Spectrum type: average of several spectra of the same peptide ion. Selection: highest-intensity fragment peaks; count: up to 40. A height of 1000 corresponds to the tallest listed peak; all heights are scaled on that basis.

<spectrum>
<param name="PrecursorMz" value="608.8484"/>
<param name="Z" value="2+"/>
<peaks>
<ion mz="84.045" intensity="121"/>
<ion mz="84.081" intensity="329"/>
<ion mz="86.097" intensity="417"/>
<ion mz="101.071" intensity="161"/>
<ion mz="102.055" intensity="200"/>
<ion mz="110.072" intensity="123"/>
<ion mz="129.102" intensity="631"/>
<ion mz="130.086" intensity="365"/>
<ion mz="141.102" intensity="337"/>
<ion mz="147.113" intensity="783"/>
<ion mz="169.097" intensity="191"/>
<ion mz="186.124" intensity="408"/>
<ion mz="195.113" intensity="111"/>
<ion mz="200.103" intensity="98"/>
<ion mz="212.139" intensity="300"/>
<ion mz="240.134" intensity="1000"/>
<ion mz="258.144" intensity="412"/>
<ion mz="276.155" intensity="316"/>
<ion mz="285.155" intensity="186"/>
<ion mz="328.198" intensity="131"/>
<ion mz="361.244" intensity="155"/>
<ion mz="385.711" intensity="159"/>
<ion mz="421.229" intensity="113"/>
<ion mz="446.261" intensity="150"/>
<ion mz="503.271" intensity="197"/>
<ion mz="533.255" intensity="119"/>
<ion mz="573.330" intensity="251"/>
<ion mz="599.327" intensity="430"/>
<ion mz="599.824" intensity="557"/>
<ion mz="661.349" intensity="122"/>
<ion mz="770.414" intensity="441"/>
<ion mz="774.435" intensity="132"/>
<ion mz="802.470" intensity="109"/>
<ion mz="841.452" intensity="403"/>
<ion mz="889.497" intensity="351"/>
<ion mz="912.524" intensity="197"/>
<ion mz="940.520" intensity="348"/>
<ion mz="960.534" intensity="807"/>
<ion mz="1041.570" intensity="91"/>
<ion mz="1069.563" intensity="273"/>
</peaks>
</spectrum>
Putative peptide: AK[Carbamidomethyl]ASAQLETIK, possible; alternatively [Carbamidomethyl]-AKASAQLETIK, unlikely
Too few site-determining ions to place the modification firmly.
Taxon: Escherichia coli
What each peak is (top candidate):
b2-NH3 240.134
y9 960.534
y1 147.113
y1-H2O 129.102
Imm-L/I 86.097
y1-NH3 130.086
y8 889.497
Imm-K-NH3 84.081
y10++ 573.330
Imm-E 102.055
Imm-Q 101.071
y3 361.244
b3 328.198
Imm-E-H2O 84.045
y7 802.470
internal AQ 200.103

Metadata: The sample was obtained from Escherichia coli. These are HCD spectra.